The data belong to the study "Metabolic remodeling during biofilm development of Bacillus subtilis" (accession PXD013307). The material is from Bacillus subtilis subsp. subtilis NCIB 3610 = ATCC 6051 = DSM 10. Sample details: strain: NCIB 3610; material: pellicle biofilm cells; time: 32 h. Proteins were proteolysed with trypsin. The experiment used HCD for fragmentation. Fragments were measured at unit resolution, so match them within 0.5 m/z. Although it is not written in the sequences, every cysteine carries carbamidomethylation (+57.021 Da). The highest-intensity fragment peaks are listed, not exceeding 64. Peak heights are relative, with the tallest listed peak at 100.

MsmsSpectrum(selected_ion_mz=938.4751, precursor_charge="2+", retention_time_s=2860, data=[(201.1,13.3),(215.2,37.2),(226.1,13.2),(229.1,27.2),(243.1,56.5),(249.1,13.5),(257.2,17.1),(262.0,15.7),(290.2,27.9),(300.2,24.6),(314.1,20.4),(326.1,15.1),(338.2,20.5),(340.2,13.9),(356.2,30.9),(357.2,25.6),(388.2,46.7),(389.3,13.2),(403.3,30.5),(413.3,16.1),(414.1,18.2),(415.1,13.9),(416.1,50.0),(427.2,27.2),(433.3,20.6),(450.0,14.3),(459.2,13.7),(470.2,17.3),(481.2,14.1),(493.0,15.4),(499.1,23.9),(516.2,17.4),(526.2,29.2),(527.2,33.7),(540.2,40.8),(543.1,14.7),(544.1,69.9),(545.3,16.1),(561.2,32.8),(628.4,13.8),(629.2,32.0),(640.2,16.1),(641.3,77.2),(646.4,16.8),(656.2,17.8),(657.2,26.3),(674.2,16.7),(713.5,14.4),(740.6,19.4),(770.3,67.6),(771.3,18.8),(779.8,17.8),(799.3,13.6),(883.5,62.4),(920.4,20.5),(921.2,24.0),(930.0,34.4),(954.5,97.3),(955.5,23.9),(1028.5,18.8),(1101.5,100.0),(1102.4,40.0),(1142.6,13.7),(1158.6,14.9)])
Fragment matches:
ion	m/z
y2 +DR	290.2
y3 +L	403.3
y4 +H	540.2
y5 +T	641.3
y6 +E	770.3
y7 +L	883.5
y8 +A	954.5
y9 +F	1101.5
b3 +GFG	262.0
b5 +GN	433.3
b6 +Q	561.2
b7 +I	674.2
b5-NH3	416.1
b6-NH3	544.1
b7-NH3	657.2
a7	646.4
b6-NH3 iso1	545.3
y6 iso1	771.3
y8 iso1	955.5
y9 iso1	1102.4
Proposed peptide: GFGGNQITFALETHLDR
Posterior probability: 99%
Chemical formula: C83H126N24O26
Share of listed intensity explained: 48%
Cleavages seen: 12 of 16
Protein: Probable xanthine dehydrogenase subunit D (pucD, O32144)
Taxon: Bacillus subtilis
Neutral mass: 1874.936 Da